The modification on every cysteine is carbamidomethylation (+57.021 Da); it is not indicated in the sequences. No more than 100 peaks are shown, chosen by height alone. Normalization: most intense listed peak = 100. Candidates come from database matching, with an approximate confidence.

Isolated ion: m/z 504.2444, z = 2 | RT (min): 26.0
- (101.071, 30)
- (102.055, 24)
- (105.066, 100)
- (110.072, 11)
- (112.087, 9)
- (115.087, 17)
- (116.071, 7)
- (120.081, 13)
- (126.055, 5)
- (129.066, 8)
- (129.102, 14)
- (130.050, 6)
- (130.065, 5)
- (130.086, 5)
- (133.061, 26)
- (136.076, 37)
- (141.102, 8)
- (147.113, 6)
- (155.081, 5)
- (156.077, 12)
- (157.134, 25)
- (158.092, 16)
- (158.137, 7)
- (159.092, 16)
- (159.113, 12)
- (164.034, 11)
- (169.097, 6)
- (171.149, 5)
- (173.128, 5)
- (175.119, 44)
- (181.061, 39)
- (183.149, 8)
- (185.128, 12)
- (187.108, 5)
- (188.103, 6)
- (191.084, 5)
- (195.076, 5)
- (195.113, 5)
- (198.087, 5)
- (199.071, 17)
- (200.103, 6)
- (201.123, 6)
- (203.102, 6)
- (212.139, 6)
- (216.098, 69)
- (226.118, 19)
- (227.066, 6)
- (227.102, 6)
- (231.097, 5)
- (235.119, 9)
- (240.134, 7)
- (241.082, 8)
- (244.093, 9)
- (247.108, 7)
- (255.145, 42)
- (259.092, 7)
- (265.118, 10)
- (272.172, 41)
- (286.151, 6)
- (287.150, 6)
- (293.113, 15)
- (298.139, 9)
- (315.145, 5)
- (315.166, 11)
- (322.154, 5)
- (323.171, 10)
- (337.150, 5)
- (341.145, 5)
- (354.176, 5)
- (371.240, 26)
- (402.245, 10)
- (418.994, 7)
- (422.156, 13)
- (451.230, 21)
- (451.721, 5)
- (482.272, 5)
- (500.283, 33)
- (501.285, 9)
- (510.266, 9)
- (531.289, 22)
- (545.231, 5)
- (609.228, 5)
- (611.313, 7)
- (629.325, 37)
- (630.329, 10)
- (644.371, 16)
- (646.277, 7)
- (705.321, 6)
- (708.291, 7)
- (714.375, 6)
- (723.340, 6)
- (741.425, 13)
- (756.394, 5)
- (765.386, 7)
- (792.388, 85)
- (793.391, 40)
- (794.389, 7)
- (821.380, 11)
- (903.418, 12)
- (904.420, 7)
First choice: SQYEEVPR
Confidence: 0.99
Lower-ranked matches: none
Elemental formula: C43H66N12O16
Share of listed intensity explained: 46%
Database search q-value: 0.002
Species: Synechococcus elongatus
Matched peaks: 101.071 is Imm-Q, 102.055 is Imm-E, 112.087 is Imm-R-NH3, 136.076 is Imm-Y, 158.092 is y1-NH3+, 175.119 is y1+, 188.103 is a2+, 198.087 is b2-H2O+, 199.071 is b2-NH3+, 216.098 is b2+, 255.145 is y2-NH3+, 272.172 is y2+, 315.166 is y5++, 371.240 is y3+, 422.156 is internal YEE, 451.721 is y7-H2O++, 482.272 is y4-H2O+, 500.283 is y4+, 501.285 is y4+ isotope, 611.313 is y5-H2O+, 629.325 is y5+, 630.329 is y5+ isotope, 792.388 is y6+, 793.391 is y6+ isotope, 794.389 is y6+ 2nd isotope, 903.418 is y7-NH3+, 904.420 is y7-NH3+ isotope

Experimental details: Biological source: Synechococcus elongatus PCC 7942 = FACHB-805. Recorded for this sample: strain: PCC 7942; material: isolated thylakoid membranes; genotype: wild type; medium: BG11; treatment: growth light (40 µmol photons m-2 s-1); time: 14 days. Enzymatic digestion was performed using trypsin. Measured on Q Exactive.